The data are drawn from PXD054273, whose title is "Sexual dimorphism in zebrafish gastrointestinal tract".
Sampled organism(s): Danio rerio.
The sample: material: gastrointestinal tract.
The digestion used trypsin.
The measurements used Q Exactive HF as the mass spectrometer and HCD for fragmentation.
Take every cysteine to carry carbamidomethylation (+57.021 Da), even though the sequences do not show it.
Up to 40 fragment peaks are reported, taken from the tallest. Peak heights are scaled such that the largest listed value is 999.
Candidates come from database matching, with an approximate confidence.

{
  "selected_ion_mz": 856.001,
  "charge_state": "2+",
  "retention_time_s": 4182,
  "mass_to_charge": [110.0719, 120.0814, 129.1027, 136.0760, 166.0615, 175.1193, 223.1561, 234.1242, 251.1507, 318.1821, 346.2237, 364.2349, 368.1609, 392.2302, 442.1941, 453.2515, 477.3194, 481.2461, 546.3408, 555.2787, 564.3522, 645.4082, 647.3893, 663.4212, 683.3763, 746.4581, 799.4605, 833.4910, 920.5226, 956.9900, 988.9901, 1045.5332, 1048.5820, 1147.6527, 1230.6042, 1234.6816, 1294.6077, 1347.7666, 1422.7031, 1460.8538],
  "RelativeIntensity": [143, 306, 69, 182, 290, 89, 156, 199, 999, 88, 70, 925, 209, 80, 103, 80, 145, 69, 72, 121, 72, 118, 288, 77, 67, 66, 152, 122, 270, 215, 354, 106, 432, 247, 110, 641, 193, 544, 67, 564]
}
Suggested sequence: IHLLSVQSSVPYVLR - 99%
Modified residues: none
Molecular formula: C79H131N21O21
Theoretical neutral mass: 1709.9828 Da
Intensity explained: 70%
Bonds covered: 11 of 14
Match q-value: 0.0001
Organism: Danio rerio
Matched peaks:
imm(H) 110.0719
imm(Y) 136.0760
y1 175.1193
a2 223.1561
b2 251.1507
b3-H2O 346.2237
b3 364.2349
b4 477.3194
b5-H2O 546.3408
b5 564.3522
b6-H2O 645.4082
y5 647.3893
b6 663.4212
y6 746.4581
y14²⁺ 799.4605
y7 833.4910
y8 920.5226
y9 1048.5820
y10 1147.6527
y11 1234.6816
y12 1347.7666
y13 1460.8538